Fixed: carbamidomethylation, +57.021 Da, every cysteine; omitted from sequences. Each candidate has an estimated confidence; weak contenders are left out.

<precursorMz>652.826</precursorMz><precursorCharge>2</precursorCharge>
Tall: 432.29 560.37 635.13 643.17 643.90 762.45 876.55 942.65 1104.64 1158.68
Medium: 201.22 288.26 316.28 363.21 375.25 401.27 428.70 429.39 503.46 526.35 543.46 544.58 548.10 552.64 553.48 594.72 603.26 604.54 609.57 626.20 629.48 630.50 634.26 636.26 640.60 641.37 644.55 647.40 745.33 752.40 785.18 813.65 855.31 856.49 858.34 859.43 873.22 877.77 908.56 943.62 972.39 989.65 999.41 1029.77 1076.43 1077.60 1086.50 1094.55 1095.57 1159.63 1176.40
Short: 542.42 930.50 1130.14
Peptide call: VTN(deam)LNDSGAGSLR 0.99
Chemical formula: C52H89N17O22
Matched intensity: 52%
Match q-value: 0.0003
Measured neutral mass: 1303.637 Da
Stretches of unproven order: V1-T2, S11-R13
Peak labels: y9 (876.55); precursor-H2O(2+) (643.90); y8 (762.45); y11 (1104.64); y4 (432.29); y6 (560.37); y10 (989.65); y7 (647.40); b5 (543.46); y5 (503.46); y2 or a3 (288.26); y7-H2O (629.48); b3 (316.28); b4 (429.39); a4 (401.27); b9-NH3 (856.49); y9-NH3 (859.43); y3 (375.25); b5+i (544.58); b5-NH3 (526.35); b2 (201.22); b7 (745.33); y6-H2O (542.42); b10 (930.50)

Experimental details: The sample material stems from Verticillium longisporum. Sample conditions: strain: Vl43; material: culture supernatant (exoproteome); medium: simulated xylem medium; time: 4 days in test medium after 4 days pre-culture. Protease: trypsin. Note that the data were acquired on LTQ Orbitrap Velos with CID fragmentation. Fragment masses are of low resolution, good to about 0.5 m/z.